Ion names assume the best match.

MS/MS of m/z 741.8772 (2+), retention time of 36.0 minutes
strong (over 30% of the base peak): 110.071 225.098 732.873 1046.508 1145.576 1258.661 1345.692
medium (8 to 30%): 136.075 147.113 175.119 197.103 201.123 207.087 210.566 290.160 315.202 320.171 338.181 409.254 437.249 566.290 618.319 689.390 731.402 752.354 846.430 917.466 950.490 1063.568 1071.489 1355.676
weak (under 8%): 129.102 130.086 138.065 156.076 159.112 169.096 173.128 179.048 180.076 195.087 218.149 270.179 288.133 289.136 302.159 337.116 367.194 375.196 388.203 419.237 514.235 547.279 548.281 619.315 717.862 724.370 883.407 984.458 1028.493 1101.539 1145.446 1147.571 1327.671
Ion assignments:
| m/z | ion |
|---|---|
| 175.119 | y1 +R |
| 375.196 | y3 +AE |
| 547.279 | y5 +AT |
| 618.319 | y6 +A |
| 731.402 | y7 +I |
| 846.430 | y8 +D |
| 917.466 | y9 +A |
| 1046.508 | y10 +E |
| 1145.576 | y11 +V |
| 1258.661 | y12 +L |
| 1345.692 | y13 +S |
| 225.098 | b2 +HS |
| 338.181 | b3 +L |
| 437.249 | b4 +V |
| 566.290 | b5 +E |
| 752.354 | b7 +AD |
| 1028.493 | y10-H2O |
| 1327.671 | y13-H2O |
| 207.087 | b2-H2O |
| 320.171 | b3-H2O |
| 419.237 | b4-H2O |
| 548.281 | b5-H2O |
| 619.315 | b6-H2O |
| 197.103 | a2 |
| 409.254 | a4 |
| 732.873 | prec-H2O++ |
| 173.128 | internal SL-CO |
| 201.123 | internal SL |
| 110.071 | immonium H |
Match: HSLVEADIAATAER
Conf.: 0.90
Modifications: none | Elemental formula: C62H103N19O23 | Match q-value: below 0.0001 | Protein: Spectrin beta chain (LOC116290061, A0A6P8HCV3) | Precursor neutral mass: 1481.740 Da | Order not fixed by the main ion series: A10-T11, A12-E13

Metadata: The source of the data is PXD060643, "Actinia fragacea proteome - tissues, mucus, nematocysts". The origin of the sample is Actinia fragacea. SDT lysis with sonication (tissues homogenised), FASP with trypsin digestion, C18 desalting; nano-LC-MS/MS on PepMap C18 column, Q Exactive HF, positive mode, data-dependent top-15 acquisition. Conditions of this sample: material: nematocysts; extract: SDT buffer protein extract, trypsin digest. The protease here was trypsin. Acquired on Q Exactive HF.